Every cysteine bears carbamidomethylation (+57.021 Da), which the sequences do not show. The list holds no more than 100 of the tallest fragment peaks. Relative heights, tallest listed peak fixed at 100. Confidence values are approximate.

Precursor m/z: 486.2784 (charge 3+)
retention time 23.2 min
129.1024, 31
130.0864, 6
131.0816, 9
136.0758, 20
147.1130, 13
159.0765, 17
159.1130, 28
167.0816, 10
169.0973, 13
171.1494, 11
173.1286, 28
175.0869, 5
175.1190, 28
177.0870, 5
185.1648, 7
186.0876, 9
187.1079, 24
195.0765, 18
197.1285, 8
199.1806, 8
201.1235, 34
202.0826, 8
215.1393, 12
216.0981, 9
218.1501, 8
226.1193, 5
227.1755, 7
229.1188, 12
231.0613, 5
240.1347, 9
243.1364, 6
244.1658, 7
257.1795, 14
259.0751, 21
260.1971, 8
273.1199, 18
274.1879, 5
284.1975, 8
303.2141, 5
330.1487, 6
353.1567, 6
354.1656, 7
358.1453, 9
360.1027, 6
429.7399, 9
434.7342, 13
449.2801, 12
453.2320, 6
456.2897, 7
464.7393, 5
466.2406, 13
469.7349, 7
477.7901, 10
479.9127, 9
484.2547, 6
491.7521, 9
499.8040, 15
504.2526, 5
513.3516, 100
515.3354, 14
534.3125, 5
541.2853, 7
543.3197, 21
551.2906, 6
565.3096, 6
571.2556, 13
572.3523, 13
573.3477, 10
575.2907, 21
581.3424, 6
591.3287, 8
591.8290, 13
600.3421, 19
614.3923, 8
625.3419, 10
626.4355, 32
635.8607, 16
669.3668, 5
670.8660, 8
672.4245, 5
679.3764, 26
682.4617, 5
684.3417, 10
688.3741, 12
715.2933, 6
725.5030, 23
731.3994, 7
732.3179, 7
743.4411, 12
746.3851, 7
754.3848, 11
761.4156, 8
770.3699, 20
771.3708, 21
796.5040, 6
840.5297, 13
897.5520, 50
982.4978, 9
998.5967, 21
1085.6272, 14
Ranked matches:
1. VSANSTGDVLPIKR (almost certain)
Mods: none
Elemental formula: C62H109N19O21
Calculated monoisotopic mass: 1455.8045 Da
Share of listed intensity explained: 45%
Backbone bonds with an ion: 12 of 13
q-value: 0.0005
Measured neutral mass: 1455.813 Da
Residues the ladder does not order: P11-I12
Interpreted peaks: 513.3516 is y4; 897.5520 is y8; 626.4355 is y5; 159.1130 is a2; 175.1190 is y1; 679.3764 is y13(2+); 187.1079 is b2; 725.5030 is y6; 998.5967 is y9; 543.3197 is y10(2+); 600.3421 is y11(2+); 273.1199 is int SAN; 159.0765 is int SA; 635.8607 is y12(2+); 499.8040 is y9(2+); 1085.6272 is y10; 257.1795 is y4(2+); 169.0973 is b2-18; 840.5297 is y7; 591.8290 is y11-17(2+); 449.2801 is y8(2+); 131.0816 is int SA-28; 186.0876 is int AN; 240.1347 is b3-18; 202.0826 is int NS; 670.8660 is y13-17(2+); 732.3179 is b8; 715.2933 is b8-17; 303.2141 is y2; 534.3125 is y10-18(2+)

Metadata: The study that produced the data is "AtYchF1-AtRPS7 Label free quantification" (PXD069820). Taxon: Arabidopsis thaliana. Total protein from 11-day-old whole seedlings, chloroform-methanol precipitation, urea lysis, DTT/iodoacetamide, overnight tryptic digestion, C18 desalting; label-free LC-MS/MS on an Orbitrap Fusion Lumos. Sample conditions: material: whole seedlings; time: 11 days old. Digestion enzyme: trypsin. The peptide ions were fragmented by HCD; the mass spectrometer was Orbitrap Fusion Lumos.